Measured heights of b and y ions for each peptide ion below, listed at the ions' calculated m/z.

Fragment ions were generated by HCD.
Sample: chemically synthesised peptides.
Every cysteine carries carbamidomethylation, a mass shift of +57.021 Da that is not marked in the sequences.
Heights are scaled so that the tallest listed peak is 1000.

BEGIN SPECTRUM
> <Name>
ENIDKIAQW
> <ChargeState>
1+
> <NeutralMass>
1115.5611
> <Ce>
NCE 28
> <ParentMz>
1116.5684
                 mz  Relative intensity          annotation
            244.093                 180                  b2
            333.156                  19                  y2
            357.177                 127                  b3
            404.193                  12                  y3
            472.204                 171                  b4
            517.277                  10                  y4
            600.299                 243                  b5
            645.372                 158                  y5
            713.383                1000                  b6
            760.399                  99                  y6
            784.420                 547                  b7
            873.483                  37                  y7
            912.479                 471                  b8
            987.526                  23                  y8
END SPECTRUM

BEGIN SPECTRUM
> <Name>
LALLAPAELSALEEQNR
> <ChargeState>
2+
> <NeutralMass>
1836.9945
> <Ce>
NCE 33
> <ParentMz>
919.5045
                 mz  Relative intensity          annotation
            175.119                  17                  y1
            185.128                 216                  b2
            289.162                  19                  y2
            298.213                 549                  b3
            411.297                  81                  b4
            417.220                  46                  y3
            482.334                  43                  b5
            546.263                  66                  y4
            579.386                   3                  b6
            675.306                  65                  y5
            678.841                  86               y12^2
            714.360                  25               y13^2
            779.466                   8                  b8
            788.390                  74                  y6
            859.427                  80                  y7
            946.459                 173                  y8
           1059.543                 125                  y9
           1188.585                  68                 y10
           1259.623                  56                 y11
           1356.675                1000                 y12
           1427.713                 188                 y13
           1540.797                  34                 y14
END SPECTRUM

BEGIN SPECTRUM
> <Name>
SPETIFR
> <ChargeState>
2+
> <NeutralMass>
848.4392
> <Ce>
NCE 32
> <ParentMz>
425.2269
                 mz  Relative intensity          annotation
            175.119                 173                  y1
            185.092                 248                  b2
            314.135                  57                  b3
            322.187                 191                  y2
            381.711                 489                y6^2
            415.182                  13                  b4
            435.271                 188                  y3
            536.319                 871                  y4
            665.362                1000                  y5
            675.335                  21                  b6
            762.414                 105                  y6
END SPECTRUM

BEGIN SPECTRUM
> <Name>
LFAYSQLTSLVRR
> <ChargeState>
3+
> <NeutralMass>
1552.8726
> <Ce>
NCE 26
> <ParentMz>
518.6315
                 mz  Relative intensity          annotation
            175.119                   5                  y1
            261.160                 109                  b2
            332.197                  26                  b3
            366.230                   3                y6^2
            422.772                   3                y7^2
            486.801                  12                y8^2
            495.260                   1                  b4
            530.317                  73                y9^2
            611.849                 191               y10^2
            647.367                1000               y11^2
            720.902                 246               y12^2
END SPECTRUM

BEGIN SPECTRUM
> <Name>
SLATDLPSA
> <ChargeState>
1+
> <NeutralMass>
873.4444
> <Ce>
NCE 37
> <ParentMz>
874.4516
                 mz  Relative intensity          annotation
            177.087                 149                  y2
            201.123                 968                  b2
            272.160                 420                  b3
            274.140                1000                  y3
            373.208                 140                  b4
            387.224                  68                  y4
            488.235                 151                  b5
            601.319                  23                  b6
END SPECTRUM

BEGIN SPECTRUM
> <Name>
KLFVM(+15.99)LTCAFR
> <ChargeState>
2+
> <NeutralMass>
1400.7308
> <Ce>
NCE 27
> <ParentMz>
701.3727
                 mz  Relative intensity          annotation
            175.119                 246                  y1
            242.186                 334                  b2
            322.187                  77                  y2
            389.255                 233                  b3
            393.224                  87                  y3
            457.715                  81                y7^2
            488.323                 251                  b4
            507.249                 143                y8^2
            553.255                 172                  y4
            580.783                 169                y9^2
            635.359                  74                  b5
            637.325                 100               y10^2
            654.303                 430                  y5
            748.443                 115                  b6
            767.387                 459                  y6
            849.490                  47                  b7
            914.422                 747                  y7
           1009.521                  35                  b8
           1013.491                 595                  y8
           1080.558                  74                  b9
           1160.559                1000                  y9
           1227.626                  80                 b10
           1273.643                 379                 y10
END SPECTRUM

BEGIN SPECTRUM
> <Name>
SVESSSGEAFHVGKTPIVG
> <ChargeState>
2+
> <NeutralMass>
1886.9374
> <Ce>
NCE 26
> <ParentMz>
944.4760
                 mz  Relative intensity          annotation
            187.108                 568                  b2
            316.150                 389                  b3
            385.245                1000                  y4
            486.292                 209                  y5
            671.409                 562                  y7
            699.872                 201               y14^2
            743.388                 334               y15^2
            752.357                 460               b15^2
            770.477                 442                  y8
            786.904                 344               y16^2
            800.884                 233               b16^2
            834.348                 251                  b9
            851.426                 563               y17^2
            857.426                 893               b17^2
            906.960                 847               b18^2
           1054.604                 345                 y10
           1118.475                 556                 b11
           1217.543                 785                 b12
           1311.706                 403                 y13
           1398.738                 467                 y14
           1485.770                 226                 y15
           1503.707                 483                 b15
END SPECTRUM

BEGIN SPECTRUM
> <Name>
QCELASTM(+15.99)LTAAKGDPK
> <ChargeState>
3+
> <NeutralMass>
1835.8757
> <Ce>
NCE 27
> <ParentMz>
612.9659
                 mz  Relative intensity          annotation
            147.113                 117                  y1
            244.166                1000                  y2
            289.096                  56                  b2
            418.139                  34                  b3
            524.279                  32               y10^2
            531.223                  24                  b4
            615.346                  29                  y6
            618.319                 159               y12^2
            653.837                 227               y13^2
            686.383                  34                  y7
            710.379                  65               y14^2
            739.853                  14               b14^2
            774.901                  73               y15^2
            787.431                  37                  y8
            797.366                 122               b15^2
            900.515                  20                  y9
           1047.550                  20                 y10
           1235.630                  12                 y12
END SPECTRUM

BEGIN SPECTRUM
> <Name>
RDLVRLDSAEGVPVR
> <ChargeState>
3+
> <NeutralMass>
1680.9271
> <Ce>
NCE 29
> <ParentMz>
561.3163
                 mz  Relative intensity          annotation
            175.119                 407                  y1
            272.135                  70                  b2
            320.698                  81                b5^2
            371.240                  76                  y3
            377.240                  19                b6^2
            434.754                1000                b7^2
            478.270                  38                b8^2
            484.288                  54                  b4
            527.330                 176                  y5
            578.309                 171               b10^2
            606.820                 127               b11^2
            656.354                 390               b12^2
            704.881                  80               b13^2
            705.907                 150               y13^2
            727.410                  67                  y7
            754.415                 303               b14^2
            763.420                 112               y14^2
            814.442                 313                  y8
END SPECTRUM

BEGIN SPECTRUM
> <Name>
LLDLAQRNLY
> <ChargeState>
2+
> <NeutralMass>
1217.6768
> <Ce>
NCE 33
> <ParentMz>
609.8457
                 mz  Relative intensity          annotation
            182.081                  81                  y1
            227.175                 242                  b2
            295.165                  36                  y2
            342.202                 430                  b3
            382.706                   4                y6^2
            405.745                  10                b7^2
            409.208                   3                  y3
            439.248                   7                y7^2
            455.286                  20                  b4
            462.767                  33                b8^2
            519.309                  11                b9^2
            526.324                  14                  b5
            553.304                   3                y9^2
            565.309                 108                  y4
            654.382                   3                  b6
            693.368                 252                  y5
            764.405                 535                  y6
            810.483                  38                  b7
            877.489                 324                  y7
            924.526                 182                  b8
            992.516                1000                  y8
           1037.610                  41                  b9
           1105.600                 141                  y9
END SPECTRUM

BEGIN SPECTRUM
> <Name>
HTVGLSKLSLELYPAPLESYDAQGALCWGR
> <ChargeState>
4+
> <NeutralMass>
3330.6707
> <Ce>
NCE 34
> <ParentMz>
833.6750
                 mz  Relative intensity          annotation
            175.119                 222                  y1
            232.140                 306                  y2
            239.114                 276                  b2
            418.220                 198                  y3
            578.250                 446                  y4
            583.332                  77               b11^2
            595.320                 145                  b6
            639.874                 198               b12^2
            691.334                 387                  y5
            721.406                 354               b13^2
            762.372                 295                  y6
            769.932                  69               b14^2
            805.451                 571               b15^2
            819.393                1000                  y7
            861.899                  52               y15^2
            947.452                 405                  y8
           1018.489                 336                  y9
           1027.475                  66               y18^2
           1133.516                 329                 y10
           1278.742                  76                 b12
           1296.579                  84                 y11
           1383.611                  65                 y12
           1441.805                 218                 b13
           1609.895                  70                 b15
END SPECTRUM

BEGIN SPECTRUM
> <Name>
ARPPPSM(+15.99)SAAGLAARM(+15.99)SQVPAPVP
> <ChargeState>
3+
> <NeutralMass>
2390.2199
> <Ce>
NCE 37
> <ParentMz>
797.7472
                 mz  Relative intensity          annotation
            116.071                1000                  y1
            215.139                  36                  y2
            228.146                 361                  b2
            312.192                 269                  y3
            383.229                  43                  y4
            420.705                  59                b8^2
            456.224                 134                b9^2
            480.282                 133                  y5
            491.742                  75               b10^2
            520.253                  85               b11^2
            576.795                  91               b12^2
            612.314                  55               b13^2
            725.883                  51               b15^2
            840.403                  33                  b8
            893.453                 109               y18^2
            906.946                 416               b18^2
            956.480                 497               b19^2
            982.477                  47                 b10
           1039.499                  80                 b11
           1040.525                 433               b21^2
           1138.586                  36               b23^2
END SPECTRUM

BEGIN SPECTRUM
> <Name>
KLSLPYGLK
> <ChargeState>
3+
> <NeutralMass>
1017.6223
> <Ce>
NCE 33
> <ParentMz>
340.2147
                 mz  Relative intensity          annotation
            147.113                1000                  y1
            159.113                  46                y3^2
            242.186                 490                  b2
            260.197                 245                  y2
            270.181                  88                b5^2
            289.171                 201                y5^2
            317.218                 762                  y3
            329.218                 332                  b3
            442.302                 444                  b4
            480.282                 670                  y4
            577.334                 196                  y5
END SPECTRUM